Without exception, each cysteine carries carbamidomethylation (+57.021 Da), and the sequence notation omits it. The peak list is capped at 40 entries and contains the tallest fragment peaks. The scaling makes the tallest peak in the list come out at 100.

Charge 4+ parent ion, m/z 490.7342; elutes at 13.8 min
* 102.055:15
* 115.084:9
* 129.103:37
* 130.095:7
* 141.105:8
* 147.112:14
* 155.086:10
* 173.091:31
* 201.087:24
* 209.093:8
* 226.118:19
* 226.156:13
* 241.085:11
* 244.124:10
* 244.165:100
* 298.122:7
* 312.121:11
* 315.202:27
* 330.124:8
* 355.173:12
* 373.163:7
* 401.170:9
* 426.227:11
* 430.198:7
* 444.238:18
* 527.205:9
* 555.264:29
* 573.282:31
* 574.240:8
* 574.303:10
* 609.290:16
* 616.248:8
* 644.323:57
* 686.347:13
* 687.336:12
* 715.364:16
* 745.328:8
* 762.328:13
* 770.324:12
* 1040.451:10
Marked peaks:
102.055  E immonium
129.103  y1-H2O
147.112  y1
173.091  a2
201.087  b2
226.156  y2-H2O
244.165  y2
315.202  y3
444.238  y4
573.282  y5
644.323  y6
715.364  y7
Peptide: AEDKEGDKDASVAAEEAPK, 90%
PTMs: none
Formula: C80H130N22O35
Monoisotopic mass: 1958.9069 Da
Intensity explained: 56%
Backbone bonds with an ion: 8 of 18
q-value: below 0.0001
Protein's organism: Oryctolagus cuniculus
Order not fixed by the main ion series: A1-E2, D3-V12

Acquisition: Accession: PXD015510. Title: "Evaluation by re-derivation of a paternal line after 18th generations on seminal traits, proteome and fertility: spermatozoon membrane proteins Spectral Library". Organism: Oryctolagus cuniculus cuniculus. The sample: strain: paternal line R; material: spermatozoa. Cleavage enzyme: trypsin. The data come from TripleTOF 5600.